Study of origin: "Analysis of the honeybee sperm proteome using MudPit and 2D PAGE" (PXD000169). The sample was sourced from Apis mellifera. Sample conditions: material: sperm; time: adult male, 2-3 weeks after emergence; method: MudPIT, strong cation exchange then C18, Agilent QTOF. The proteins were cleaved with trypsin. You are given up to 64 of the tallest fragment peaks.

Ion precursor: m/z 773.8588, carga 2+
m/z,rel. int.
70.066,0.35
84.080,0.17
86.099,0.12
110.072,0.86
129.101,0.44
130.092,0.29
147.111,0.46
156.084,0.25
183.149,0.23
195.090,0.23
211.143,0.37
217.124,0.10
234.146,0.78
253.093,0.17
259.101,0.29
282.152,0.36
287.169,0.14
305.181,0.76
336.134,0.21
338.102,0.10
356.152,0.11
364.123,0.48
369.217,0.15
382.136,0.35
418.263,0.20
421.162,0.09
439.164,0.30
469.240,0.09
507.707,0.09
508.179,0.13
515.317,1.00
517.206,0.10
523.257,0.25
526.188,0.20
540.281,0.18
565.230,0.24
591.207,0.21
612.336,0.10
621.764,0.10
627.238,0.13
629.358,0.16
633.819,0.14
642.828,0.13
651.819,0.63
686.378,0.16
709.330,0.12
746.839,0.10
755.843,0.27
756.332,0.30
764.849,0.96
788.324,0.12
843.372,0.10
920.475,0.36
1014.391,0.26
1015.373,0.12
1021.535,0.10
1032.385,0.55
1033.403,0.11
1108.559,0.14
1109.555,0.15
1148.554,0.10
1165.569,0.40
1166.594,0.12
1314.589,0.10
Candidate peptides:
1. EDHGSTFSGNPLASK (99%)
Calculated mass: 1545.7059 Da | Share of listed intensity explained: 80% | Source protein: Ornithine aminotransferase, mitochondrial (410582, A0A7M7IW91) | Residues: 367-381 | Taxon: Apis mellifera | Neutral mass: 1545.703 Da | Specificity: one end was not made by the enzyme
Fragment matches:
mz,ion
70.066,immonium P
84.080,immonium K-NH3
86.099,immonium L/I
110.072,immonium H
129.101,y1-H2O
147.111,y1
183.149,int PL-CO
195.090,int HG
211.143,int PL
217.124,y2-NH3
234.146,y2
253.093,int DH
259.101,int SGN
287.169,y3-H2O
305.181,y3
356.152,int SGNP
364.123,b3-H2O
369.217,int PLAS
382.136,b3
418.263,y4
439.164,b4
507.707,b10-H2O(2+)
508.179,b5-H2O
515.317,y5
526.188,b5
565.230,b11(2+)
612.336,y6-NH3
621.764,b12(2+)
627.238,b6
629.358,y6
642.828,y13-H2O(2+)
651.819,y13(2+)
686.378,y7
709.330,y14(2+)
764.849,parent-H2O(2+)
920.475,y9
1014.391,b10-H2O
1015.373,b10-NH3
1021.535,y10
1032.385,b10
1033.403,b10 iso1
1108.559,y11
1109.555,y11 iso1
1148.554,y12-NH3
1165.569,y12